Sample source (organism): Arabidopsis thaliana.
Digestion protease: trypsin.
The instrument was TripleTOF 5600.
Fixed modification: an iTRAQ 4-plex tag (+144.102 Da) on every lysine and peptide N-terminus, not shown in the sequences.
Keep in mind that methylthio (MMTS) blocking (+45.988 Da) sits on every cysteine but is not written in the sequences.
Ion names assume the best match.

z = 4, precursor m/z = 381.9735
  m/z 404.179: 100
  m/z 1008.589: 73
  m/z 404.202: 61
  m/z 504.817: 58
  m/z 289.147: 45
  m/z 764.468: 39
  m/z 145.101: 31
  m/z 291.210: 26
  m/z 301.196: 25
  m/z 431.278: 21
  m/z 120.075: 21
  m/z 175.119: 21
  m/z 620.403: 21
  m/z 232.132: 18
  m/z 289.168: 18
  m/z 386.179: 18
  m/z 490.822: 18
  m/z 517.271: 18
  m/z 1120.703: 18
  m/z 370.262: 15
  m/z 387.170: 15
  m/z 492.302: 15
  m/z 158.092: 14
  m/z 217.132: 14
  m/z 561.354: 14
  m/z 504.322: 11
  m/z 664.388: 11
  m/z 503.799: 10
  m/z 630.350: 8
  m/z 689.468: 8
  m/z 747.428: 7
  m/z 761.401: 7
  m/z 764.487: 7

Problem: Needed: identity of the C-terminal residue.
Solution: Arginine, i.e. R.

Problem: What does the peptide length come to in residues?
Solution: Its length is 11 residues.

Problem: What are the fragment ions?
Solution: 504.82 b6²⁺; 431.28 b5²⁺; 175.12 y1; 289.17 y3; 386.18 y4-H2O; 517.27 y5; 387.17 y4-NH3; 492.30 b3; 158.09 y1-NH3; 561.35 b7²⁺; 761.40 y7; 764.49 b4

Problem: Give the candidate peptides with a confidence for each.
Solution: FTVKPFIDGGR [99%]

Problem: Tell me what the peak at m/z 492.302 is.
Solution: The annotation at m/z 492.302 is b3, which stands for the first 3 residues (FTV), charge 1+.